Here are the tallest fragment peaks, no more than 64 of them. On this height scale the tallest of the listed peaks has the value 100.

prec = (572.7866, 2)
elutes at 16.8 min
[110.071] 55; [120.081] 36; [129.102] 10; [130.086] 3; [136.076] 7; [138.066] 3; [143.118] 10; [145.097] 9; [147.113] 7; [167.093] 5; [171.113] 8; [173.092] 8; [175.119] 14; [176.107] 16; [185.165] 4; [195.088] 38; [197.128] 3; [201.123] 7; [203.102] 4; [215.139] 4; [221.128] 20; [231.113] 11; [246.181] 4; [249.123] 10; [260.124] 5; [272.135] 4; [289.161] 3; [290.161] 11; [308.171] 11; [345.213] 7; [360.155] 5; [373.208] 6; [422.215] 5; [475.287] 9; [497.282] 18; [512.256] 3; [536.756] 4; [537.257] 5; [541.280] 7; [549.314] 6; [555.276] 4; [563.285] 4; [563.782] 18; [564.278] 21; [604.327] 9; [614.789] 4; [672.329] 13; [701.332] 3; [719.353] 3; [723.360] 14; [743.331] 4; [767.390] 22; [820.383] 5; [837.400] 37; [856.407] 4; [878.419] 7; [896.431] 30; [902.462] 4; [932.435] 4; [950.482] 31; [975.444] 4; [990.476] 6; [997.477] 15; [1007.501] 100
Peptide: HGINC[+71.0371]FINR
Confidence: 0.90
Next best: none
Mods: propionamide on C5 | Elemental formula: C49H77N17O13S | Precursor error: -1.8 ppm | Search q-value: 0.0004 | Precursor neutral mass: 1143.559 Da | Residues the ladder does not order: none
Peak assignments:
| m/z | ion |
|---|---|
| 1007.50 | y(8) |
| 110.07 | immonium H |
| 195.09 | b(2) |
| 837.40 | y(6) |
| 120.08 | immonium F |
| 950.48 | y(7) |
| 564.28 | precursor-NH3²⁺ |
| 563.78 | precursor-H2O²⁺ |
| 175.12 | y(1) |
| 723.36 | y(5) |
| 308.17 | b(3) |
| 290.16 | b(3)-H2O |
| 143.12 | GI-CO internal |
| 171.11 | GI internal |
| 990.48 | y(8)-NH3 |
| 549.31 | y(4) |
| 422.22 | b(4) |
| 167.09 | a(2) |
| 820.38 | y(6)-NH3 |
| 856.41 | b(7) |
| 743.33 | b(6) |
| 272.14 | y(2)-NH3 |
| 289.16 | y(2) |

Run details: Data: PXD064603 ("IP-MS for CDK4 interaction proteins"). Sampled organism(s): Homo sapiens. Recorded for this sample: strain: HEK-293T; material: cells; genotype: Flag empty vector; treatment: anti-Flag immunoprecipitation; time: 48 h after transfection; extract: Flag M2-agarose pull-down, SDS-PAGE. Proteolytic enzyme: trypsin. Run on Orbitrap Fusion Lumos, fragmented with HCD.